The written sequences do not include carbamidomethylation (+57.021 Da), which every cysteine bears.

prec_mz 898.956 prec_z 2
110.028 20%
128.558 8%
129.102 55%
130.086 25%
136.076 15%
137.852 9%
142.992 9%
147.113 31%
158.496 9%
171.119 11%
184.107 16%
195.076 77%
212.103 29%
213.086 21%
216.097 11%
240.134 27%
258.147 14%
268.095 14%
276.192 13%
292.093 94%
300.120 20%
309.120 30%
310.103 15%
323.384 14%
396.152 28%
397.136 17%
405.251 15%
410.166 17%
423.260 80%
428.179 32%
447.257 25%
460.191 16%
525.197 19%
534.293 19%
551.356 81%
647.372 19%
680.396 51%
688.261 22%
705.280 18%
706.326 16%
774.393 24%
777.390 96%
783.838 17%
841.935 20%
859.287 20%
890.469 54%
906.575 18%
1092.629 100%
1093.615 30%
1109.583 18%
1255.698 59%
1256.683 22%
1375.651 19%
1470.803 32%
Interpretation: NPDSQYGELIEKYIK
Probability: 0.99
Modified residues: none
Matched intensity: 61%
Taxon: Homo sapiens
Neutral mass: 1795.897 Da
Fragment matches: {"147.113": "y1 +K", "423.260": "y3 +YI", "551.356": "y4 +K", "680.396": "y5 +E", "906.575": "y7 +LI", "1092.629": "y9 +GE", "1255.698": "y10 +Y", "841.935": "y14(2+)", "212.103": "b2 +NP", "705.280": "b6", "129.102": "y1-18", "130.086": "y1-17", "405.251": "y3-18", "195.076": "b2-17", "309.120": "b3-18", "310.103": "b3-17", "396.152": "b4-18", "397.136": "b4-17", "525.197": "b5-17", "688.261": "b6-17", "184.107": "a2", "213.086": "int. PD", "216.097": "int. SQ", "240.134": "int. EK-18", "258.147": "int. EK", "300.120": "int. PDS", "428.179": "int. PDSQ", "534.293": "int. IEKY", "136.076": "imm Y"}

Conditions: Sampled organism(s): Homo sapiens. Enzymatic digestion was performed using trypsin. Method used for fragmentation: HCD.